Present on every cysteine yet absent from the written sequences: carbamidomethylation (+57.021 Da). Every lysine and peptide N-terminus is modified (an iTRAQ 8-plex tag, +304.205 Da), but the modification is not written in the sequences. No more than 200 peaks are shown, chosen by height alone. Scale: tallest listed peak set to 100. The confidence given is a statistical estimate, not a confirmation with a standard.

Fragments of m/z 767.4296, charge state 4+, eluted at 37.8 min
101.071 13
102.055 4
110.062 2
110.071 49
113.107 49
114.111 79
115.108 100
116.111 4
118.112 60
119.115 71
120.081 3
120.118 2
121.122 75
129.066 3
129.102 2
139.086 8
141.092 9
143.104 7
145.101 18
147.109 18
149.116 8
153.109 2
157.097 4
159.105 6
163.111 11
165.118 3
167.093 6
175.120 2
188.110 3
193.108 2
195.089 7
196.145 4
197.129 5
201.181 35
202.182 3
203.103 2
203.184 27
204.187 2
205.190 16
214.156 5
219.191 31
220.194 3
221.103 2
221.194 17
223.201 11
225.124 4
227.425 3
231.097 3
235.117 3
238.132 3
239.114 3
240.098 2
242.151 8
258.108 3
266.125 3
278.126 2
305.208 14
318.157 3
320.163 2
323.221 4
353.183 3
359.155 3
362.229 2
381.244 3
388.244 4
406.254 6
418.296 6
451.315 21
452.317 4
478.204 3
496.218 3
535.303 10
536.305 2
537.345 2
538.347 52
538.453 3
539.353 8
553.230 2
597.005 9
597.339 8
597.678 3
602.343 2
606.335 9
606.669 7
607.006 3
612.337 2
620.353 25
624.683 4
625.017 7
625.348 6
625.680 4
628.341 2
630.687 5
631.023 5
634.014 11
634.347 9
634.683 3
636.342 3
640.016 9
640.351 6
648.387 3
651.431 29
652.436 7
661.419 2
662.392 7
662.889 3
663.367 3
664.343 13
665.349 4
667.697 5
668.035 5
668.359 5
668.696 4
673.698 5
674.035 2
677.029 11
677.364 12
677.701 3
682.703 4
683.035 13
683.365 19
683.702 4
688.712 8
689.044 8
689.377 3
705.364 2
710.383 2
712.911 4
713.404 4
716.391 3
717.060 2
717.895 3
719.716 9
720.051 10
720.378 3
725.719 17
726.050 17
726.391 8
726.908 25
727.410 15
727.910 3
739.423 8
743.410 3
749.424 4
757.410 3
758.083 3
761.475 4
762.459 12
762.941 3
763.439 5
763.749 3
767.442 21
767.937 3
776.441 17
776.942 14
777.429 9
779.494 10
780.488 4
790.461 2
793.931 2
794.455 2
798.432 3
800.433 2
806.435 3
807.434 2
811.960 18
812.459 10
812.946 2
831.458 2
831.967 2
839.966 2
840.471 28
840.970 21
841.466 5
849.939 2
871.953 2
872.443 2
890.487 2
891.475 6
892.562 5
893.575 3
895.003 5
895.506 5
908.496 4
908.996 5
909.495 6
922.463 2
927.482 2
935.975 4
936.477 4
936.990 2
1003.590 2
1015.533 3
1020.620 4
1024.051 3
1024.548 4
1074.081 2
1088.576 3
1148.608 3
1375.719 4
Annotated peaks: y1 +K at 451.315, y2 +S at 538.347, y3 +I at 651.431, y4 +Q at 779.494, y5 +L at 892.562, y6 +Q at 1020.620, b1 +T at 406.254, b2 +E at 535.303, b3 +E at 664.343, b4 +L at 777.429, b5 +N at 891.475, b6²⁺ +K at 662.392, b7²⁺ +E at 726.908, b8²⁺ +V at 776.441, b9²⁺ +A at 811.960, b10²⁺ +G at 840.471, b11²⁺ +H at 908.996, b11³⁺ at 606.335, b12³⁺ +T at 640.016, b13²⁺ +E at 1024.051, b13³⁺ at 683.035, b14³⁺ +Q at 725.719, y4-H2O at 761.475, y4-NH3 at 762.459, y4-H2O²⁺ at 381.244, y6-NH3 at 1003.590, y11-H2O²⁺ at 749.424, b7-H2O²⁺ at 717.895, b10-H2O²⁺ at 831.458, b13-NH3²⁺ at 1015.533, a3 at 636.342, parent-H2O⁴⁺ at 762.941, internal AG at 129.066, internal TE-CO at 203.103, internal QL-CO at 214.156, internal HT-H2O at 221.103, internal TE at 231.097, internal HT at 239.114, internal EQ-H2O at 240.098, internal QL at 242.151, internal EQ at 258.108, internal AGH at 266.125, internal TEQ at 359.155, internal KEV at 661.419, immonium Q at 101.071, immonium E at 102.055, immonium H at 110.071, reporter ion at 113.107, reporter ion at 114.111, reporter ion at 115.108, reporter ion at 116.111, reporter ion at 118.112, reporter ion at 119.115, reporter ion at 120.118, reporter ion at 121.122, y1 13C at 452.317, b2 13C at 536.305, y2 13C at 539.353, b11³⁺ 13C at 606.669, b11³⁺ 13C2 at 607.006, b12³⁺ 13C at 640.351, y3 13C at 652.436, b6²⁺ 13C at 662.889, b3 13C at 665.349, b13³⁺ 13C at 683.365, b13³⁺ 13C2 at 683.702, b14³⁺ 13C at 726.050, b7²⁺ 13C at 727.410, b7²⁺ 13C2 at 727.910, b8²⁺ 13C at 776.942, b9²⁺ 13C at 812.459, b10-H2O²⁺ 13C at 831.967, b10²⁺ 13C at 840.970, b10²⁺ 13C2 at 841.466, b11²⁺ 13C at 909.495, b13²⁺ 13C at 1024.548
Top hit: TEELNKEVAGHTEQLQISK - 99%
Modifications: only the fixed ones
Precursor mass error: -7.6 ppm
From protein: Keratin, type I cytoskeletal 19 (KRT19, A0A452FYB3)
Location: 274-292
Protein's organism: Capra hircus
Precursor neutral mass: 3065.689 Da
Stretches of unproven order: none

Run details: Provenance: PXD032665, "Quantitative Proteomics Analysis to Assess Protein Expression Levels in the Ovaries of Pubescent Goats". Organism: Capra hircus. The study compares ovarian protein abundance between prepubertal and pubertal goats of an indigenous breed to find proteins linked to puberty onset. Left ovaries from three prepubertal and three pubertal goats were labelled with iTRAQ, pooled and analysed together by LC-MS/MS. The sample: strain: Anhui white goat; material: ovary; itraq mix: prepubertal and pubertal ovaries. The peptides come from proteins digested with trypsin. Data were collected on Q Exactive HF.